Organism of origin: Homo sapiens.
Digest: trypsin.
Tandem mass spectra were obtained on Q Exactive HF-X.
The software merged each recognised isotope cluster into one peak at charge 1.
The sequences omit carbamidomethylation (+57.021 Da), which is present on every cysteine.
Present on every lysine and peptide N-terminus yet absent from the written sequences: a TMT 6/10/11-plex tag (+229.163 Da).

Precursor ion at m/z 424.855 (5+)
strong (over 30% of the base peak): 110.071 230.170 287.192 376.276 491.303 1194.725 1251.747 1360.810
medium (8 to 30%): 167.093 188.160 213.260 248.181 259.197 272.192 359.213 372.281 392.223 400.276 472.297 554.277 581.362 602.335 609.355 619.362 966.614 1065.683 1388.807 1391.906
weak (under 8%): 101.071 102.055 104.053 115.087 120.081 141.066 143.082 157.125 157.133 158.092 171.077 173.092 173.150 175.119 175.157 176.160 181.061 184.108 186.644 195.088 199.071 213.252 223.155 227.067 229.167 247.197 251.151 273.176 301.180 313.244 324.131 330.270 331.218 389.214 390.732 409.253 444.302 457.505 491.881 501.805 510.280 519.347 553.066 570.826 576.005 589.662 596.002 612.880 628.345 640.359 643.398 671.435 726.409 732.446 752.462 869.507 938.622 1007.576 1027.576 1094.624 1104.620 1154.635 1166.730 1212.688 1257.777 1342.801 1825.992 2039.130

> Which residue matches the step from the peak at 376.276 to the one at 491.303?
The step is 115.027; aspartate (D) has residue mass 115.027 and matches it.

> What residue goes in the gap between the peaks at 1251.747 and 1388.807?
The match is histidine (H): gap 137.060, residue mass 137.059.

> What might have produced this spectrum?
#1 ELHKVEGHIQDK (prob. 99%)

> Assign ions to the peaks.
101.071 (imm(Q)), 102.055 (imm(E)), 110.071 (imm(H)), 167.093 (int(GH-CO)), 195.088 (int(GH)), 223.155 (int(LH-CO)), 230.170 (intact tag), 251.151 (int(LH)), 301.180 (y3-H2O++), 324.131 (int(EGH)), 331.218 (a1), 359.213 (b1), 376.276 (y1), 444.302 (a2), 472.297 (b2), 491.303 (y2), 581.362 (a3), 602.335 (y3-NH3), 609.355 (b3), 619.362 (y3), 643.398 (int(KVEG)), 732.446 (y4), 869.507 (y5), 938.622 (a4), 966.614 (b4), 1065.683 (b5), 1154.635 (y8), 1166.730 (a6), 1194.725 (b6), 1251.747 (b7), 1360.810 (a8), 1388.807 (b8)